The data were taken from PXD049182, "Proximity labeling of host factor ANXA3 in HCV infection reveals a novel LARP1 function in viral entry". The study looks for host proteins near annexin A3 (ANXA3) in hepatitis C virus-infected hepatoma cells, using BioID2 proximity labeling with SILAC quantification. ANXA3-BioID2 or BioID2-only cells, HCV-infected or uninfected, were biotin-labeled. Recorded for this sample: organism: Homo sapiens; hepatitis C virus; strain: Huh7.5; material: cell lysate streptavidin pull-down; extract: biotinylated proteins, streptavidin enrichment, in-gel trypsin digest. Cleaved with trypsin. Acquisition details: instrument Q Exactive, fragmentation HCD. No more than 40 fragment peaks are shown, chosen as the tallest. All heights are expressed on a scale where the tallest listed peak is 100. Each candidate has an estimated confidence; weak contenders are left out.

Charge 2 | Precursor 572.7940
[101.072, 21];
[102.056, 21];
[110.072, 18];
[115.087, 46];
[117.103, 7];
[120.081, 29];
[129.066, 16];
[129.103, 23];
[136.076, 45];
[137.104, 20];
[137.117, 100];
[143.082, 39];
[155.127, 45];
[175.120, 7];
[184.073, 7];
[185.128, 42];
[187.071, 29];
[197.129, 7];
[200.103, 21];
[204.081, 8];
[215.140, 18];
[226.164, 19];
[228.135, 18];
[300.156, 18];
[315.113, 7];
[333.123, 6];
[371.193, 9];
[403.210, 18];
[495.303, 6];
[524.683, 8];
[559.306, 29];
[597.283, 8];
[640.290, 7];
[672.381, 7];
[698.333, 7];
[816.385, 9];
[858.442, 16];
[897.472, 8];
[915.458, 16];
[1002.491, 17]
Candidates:
- AAGSGELGVTM(+15.99)K(+8.01) 99%
PTMs: oxidation on M11 and a heavy SILAC label on K12; Chemical formula: C40[13C]6H81N11[15N]2O18S; Calculated monoisotopic mass: 1143.5685 Da; Error: +4.3 ppm; Explained intensity: 48%; Cleavages seen: 7 of 11; Neutral mass: 1143.573 Da; Order not shown by the fragments: G5-E6, G8-V9, T10-M11
Peak identities: 102.06 -> imm. E, 115.09 -> a2, 137.12 -> y1-H2O, 143.08 -> b2, 155.13 -> y1, 200.10 -> b3, 300.16 -> int GEL, 403.21 -> y3, 495.30 -> y5-CH4SO, 559.31 -> y5, 672.38 -> y6, 858.44 -> y8, 1002.49 -> y10